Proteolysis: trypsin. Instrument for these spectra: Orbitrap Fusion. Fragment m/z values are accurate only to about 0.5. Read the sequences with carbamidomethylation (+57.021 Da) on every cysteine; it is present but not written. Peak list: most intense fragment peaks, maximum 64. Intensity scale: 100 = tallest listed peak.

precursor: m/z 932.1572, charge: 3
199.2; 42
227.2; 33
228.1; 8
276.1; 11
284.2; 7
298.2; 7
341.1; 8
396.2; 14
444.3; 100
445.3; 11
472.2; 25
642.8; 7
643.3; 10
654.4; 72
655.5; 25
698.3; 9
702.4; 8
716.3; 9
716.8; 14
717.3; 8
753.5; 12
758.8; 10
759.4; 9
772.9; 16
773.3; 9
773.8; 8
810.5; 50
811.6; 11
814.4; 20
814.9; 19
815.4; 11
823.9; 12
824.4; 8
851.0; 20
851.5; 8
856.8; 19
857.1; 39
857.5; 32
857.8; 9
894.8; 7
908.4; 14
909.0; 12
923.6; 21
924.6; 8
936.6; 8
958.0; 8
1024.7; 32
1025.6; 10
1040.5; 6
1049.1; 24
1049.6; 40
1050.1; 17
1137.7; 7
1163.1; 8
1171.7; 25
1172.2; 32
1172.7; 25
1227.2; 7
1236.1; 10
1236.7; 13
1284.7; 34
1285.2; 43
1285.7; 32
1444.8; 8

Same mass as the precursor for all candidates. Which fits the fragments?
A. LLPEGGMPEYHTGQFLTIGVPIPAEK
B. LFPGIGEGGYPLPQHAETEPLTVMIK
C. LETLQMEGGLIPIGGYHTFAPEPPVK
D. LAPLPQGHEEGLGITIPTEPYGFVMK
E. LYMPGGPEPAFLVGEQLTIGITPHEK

A: LLPEGGMPEYHTGQFLTIGVPIPAEK. Number of matched b and y ions: 16 for A, 1 for B, 4 for C, 3 for D and 5 for E.

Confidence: 99%
Annotated peaks: y_4 at 444.3 | y_6 at 654.4 | y_8 at 810.5 | a_2 at 199.2 | y_24^3+ at 857.1 | y_24^2+ or y_12 at 1284.7 | b_2 at 227.2 | y_10 at 1024.7 | y_6 isotope at 655.5 | y_22^2+ at 1171.7 | y_19^2+ at 1049.1 | y_9 at 923.6 | y_7 at 753.5 | y_8 isotope at 811.6 | y_2 at 276.1 | y_4 isotope at 445.3 | y_10 isotope at 1025.6 | y_23^2+ at 1236.1 | b_7 at 698.3 | y_23^3+ at 824.4 | y_25^3+ at 894.8 | y_12^2+ at 642.8 | y_11 at 1137.7 | b_6^2+ at 284.2 | y_23-H2O^2+ at 1227.2